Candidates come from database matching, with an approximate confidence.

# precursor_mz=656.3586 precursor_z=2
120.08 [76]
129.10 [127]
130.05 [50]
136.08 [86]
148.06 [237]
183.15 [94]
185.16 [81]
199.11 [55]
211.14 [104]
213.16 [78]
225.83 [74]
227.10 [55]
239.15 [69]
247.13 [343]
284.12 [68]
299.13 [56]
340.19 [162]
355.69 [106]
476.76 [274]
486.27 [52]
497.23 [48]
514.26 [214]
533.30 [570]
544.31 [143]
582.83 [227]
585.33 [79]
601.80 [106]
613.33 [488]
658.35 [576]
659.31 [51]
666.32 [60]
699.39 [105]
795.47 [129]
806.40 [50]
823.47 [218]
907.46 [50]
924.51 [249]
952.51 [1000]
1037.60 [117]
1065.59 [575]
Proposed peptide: VREEVPLELVE [secure, 99%]
From protein: SWI/SNF complex subunit SMARCC1 (SMARCC1, Q92922)
Protein's organism: Homo sapiens
Measured neutral mass: 1310.703 Da
Residues the ladder does not order: V1-E4
Peak identities: y1-H2O 130.05, y1 148.06, int PL-CO 183.15, int LV-CO 185.16, int PL 211.14, int LV 213.16, b2-NH3 239.15, y2 247.13, int PLE 340.19, b6(2+) 355.69, b8(2+) 476.76, a4 486.27, b4-NH3 497.23, b4 514.26, b9(2+) 533.30, b10(2+) 582.83, a5 585.33, b5 613.33, y6 699.39, a7 795.47, b7 823.47, a8 924.51, b8 952.51, a9 1037.60, b9 1065.59

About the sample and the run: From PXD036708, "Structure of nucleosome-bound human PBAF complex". organism=Homo sapiens. Recorded for this sample: strain: Expi293F; material: purified recombinant PBAF complex bound to acetylated nucleosome; treatment: DSS cross-linking with ADP-BeF3. Enzyme used for proteolysis: trypsin. Fragmentation by HCD; spectra measured on Q Exactive.